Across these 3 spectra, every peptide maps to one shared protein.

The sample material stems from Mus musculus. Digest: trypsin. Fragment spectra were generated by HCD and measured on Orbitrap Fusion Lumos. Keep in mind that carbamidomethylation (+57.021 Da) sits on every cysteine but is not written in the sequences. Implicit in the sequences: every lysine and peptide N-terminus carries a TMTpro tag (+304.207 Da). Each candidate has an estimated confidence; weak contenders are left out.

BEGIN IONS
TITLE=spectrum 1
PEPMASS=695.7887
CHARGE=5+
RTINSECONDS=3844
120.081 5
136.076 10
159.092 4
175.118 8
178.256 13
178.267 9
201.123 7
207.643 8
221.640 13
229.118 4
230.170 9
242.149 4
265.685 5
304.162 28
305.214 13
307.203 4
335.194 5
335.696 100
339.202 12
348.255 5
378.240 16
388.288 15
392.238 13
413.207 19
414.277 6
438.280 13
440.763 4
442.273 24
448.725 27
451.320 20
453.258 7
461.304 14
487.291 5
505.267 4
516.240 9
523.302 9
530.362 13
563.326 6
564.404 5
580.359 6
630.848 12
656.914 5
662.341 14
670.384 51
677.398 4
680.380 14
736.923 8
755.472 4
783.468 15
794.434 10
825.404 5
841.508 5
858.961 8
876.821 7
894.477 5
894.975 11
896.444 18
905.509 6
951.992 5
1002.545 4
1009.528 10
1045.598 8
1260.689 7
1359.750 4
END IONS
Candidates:
#1 HLDIPKM(+15.99)LDAEDIVNTPKPDER 99%
Ions assigned: 175.118 -> y1; 201.123 -> int LD-CO; 221.640 -> b1++; 229.118 -> int LD; 304.162 -> y2; 305.214 -> intact tag; 335.696 -> b3++; 392.238 -> b4++; 414.277 -> a1; 438.280 -> b6+++; 440.763 -> b5++; 442.273 -> b1; 487.291 -> b7+++; 516.240 -> y4; 523.302 -> y6++; 530.362 -> int PK; 563.326 -> b9+++; 630.848 -> y8++; 656.914 -> b6++; 670.384 -> b3; 677.398 -> int PKM(+15.99); 680.380 -> y9++; 736.923 -> y10++; 755.472 -> a4; 783.468 -> b4; 794.434 -> y11++; 858.961 -> y12++; 894.477 -> y13++; 894.975 -> y13++ 13C; 905.509 -> int PKM(+15.99)LD; 951.992 -> y14++; 1045.598 -> y6; 1260.689 -> y8; 1359.750 -> y9

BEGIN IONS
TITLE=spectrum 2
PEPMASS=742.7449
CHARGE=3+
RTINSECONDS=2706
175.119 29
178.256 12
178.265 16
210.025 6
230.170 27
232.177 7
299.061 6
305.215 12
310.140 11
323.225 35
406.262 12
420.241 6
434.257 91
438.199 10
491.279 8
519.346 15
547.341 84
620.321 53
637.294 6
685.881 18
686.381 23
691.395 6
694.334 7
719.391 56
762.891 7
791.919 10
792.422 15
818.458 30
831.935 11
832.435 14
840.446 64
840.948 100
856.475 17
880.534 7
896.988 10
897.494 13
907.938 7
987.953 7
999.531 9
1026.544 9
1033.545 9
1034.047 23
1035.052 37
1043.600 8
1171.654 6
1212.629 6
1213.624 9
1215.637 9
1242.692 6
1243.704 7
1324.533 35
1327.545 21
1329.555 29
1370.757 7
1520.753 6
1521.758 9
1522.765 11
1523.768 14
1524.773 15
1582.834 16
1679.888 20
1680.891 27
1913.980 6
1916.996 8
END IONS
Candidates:
#1 ELPPDQAQYCIKR 99%
Ions assigned: 175.119 -> y1; 305.215 -> intact tag; 310.140 -> int PPD; 406.262 -> a1; 434.257 -> b1; 438.199 -> int PPDQ; 519.346 -> a2; 547.341 -> b2; 637.294 -> int PPDQAQ; 685.881 -> y8++; 686.381 -> y8++ 13C; 791.919 -> y10++; 792.422 -> y10++ 13C; 831.935 -> y11-NH3++; 832.435 -> y11-NH3++ 13C; 840.446 -> y11++; 840.948 -> y11++ 13C; 856.475 -> b5; 880.534 -> y4; 896.988 -> y12++; 897.494 -> y12++ 13C; 1043.600 -> y5; 1171.654 -> y6; 1242.692 -> y7; 1243.704 -> y7 13C; 1370.757 -> y8; 1582.834 -> y10; 1679.888 -> y11; 1680.891 -> y11 13C

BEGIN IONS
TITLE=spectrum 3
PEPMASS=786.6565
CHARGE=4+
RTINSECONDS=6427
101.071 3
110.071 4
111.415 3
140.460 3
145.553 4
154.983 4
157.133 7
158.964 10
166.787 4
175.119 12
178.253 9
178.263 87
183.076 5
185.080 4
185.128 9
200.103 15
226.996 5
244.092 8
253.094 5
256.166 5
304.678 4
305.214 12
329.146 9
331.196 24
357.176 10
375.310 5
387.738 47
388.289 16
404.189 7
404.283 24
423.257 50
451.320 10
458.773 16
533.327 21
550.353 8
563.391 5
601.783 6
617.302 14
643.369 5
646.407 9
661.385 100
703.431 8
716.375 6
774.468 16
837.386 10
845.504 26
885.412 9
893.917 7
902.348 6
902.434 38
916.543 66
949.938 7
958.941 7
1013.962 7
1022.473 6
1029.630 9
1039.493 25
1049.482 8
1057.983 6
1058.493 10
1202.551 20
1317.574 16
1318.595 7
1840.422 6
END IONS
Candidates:
#1 VEQIAAIAQELNELDYHDAVNVNDR 99%
Ions assigned: 101.071 -> immonium Q; 110.071 -> immonium H; 157.133 -> int IA-CO; 175.119 -> y1; 185.128 -> int IA; 200.103 -> int AQ; 244.092 -> int NE; 253.094 -> int HD; 256.166 -> int IAA; 305.214 -> intact tag; 329.146 -> int AQE; 357.176 -> int ELN; 404.189 -> y3; 404.283 -> b1; 533.327 -> b2; 601.783 -> y10++; 617.302 -> y5; 643.369 -> b3-H2O; 661.385 -> b3; 716.375 -> y6; 774.468 -> b4; 837.386 -> y14++; 845.504 -> b5; 885.412 -> y8-NH3; 893.917 -> y15++; 902.434 -> y8; 916.543 -> b6; 949.938 -> y16-NH3++; 1013.962 -> y17-NH3++; 1022.473 -> y17++; 1029.630 -> b7; 1039.493 -> y9; 1049.482 -> y18-NH3++; 1057.983 -> y18++; 1058.493 -> y18++ 13C; 1202.551 -> y10; 1317.574 -> y11

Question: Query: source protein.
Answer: Alpha-actinin-2 (Actn2, Q9JI91).

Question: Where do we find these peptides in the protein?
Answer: HLDIPKMLDAEDIVNTPKPDER (222-243), VEQIAAIAQELNELDYHDAVNVNDR (458-482), ELPPDQAQYCIKR (853-865).

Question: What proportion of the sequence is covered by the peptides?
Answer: Covered residues: 60/894 (7%).